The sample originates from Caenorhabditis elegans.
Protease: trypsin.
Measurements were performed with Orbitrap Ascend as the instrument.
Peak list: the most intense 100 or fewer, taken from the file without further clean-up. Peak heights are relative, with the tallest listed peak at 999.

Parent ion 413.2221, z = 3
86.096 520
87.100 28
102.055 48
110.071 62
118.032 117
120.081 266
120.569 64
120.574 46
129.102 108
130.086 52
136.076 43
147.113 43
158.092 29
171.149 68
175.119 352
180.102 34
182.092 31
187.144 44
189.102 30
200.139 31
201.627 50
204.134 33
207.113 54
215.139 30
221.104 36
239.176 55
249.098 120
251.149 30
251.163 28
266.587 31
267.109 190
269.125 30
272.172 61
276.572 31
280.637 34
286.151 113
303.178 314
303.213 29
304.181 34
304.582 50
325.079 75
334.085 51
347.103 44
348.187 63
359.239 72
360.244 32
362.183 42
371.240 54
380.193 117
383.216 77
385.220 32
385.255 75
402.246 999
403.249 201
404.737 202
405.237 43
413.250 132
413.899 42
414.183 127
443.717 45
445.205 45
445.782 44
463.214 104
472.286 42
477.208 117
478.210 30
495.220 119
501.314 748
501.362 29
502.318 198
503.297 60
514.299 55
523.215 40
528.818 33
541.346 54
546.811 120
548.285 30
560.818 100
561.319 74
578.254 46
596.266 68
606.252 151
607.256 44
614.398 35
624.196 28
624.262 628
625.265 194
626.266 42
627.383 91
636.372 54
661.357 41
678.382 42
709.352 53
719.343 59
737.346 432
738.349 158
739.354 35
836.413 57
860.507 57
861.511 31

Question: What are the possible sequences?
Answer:
* EHLDEIVVQR (confidence 0.99)

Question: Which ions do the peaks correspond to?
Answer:
175.119	y_1 +R
303.178	y_2 +Q
402.246	y_3 +V
201.627	y_3^2
501.314	y_4 +V
251.163	y_4^2
614.398	y_5 +I
267.109	b_2 +EH
380.193	b_3 +L
495.220	b_4 +D
624.262	b_5 +E
737.346	b_6 +I
836.413	b_7 +V
158.092	y_1-17
286.151	y_2-17
385.220	y_3-17
249.098	b_2-18
362.183	b_3-18
477.208	b_4-18
606.252	b_5-18
102.055	a_1
596.266	a_5
709.352	a_6
251.149	internal HL
86.096	immonium L/I
110.071	immonium H
87.100	immonium L/I M+1
304.181	y_2 M+1
403.249	y_3 M+1
478.210	b_4-18 M+1
502.318	y_4 M+1
607.256	b_5-18 M+1
625.265	b_5 M+1
626.266	b_5 M+2
738.349	b_6 M+1
739.354	b_6 M+2

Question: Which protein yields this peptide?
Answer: Mitotic chromosome and X-chromosome-associated protein mix-1 (mix-1, Q09591), residues 92 to 101.

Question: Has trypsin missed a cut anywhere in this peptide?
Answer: None present.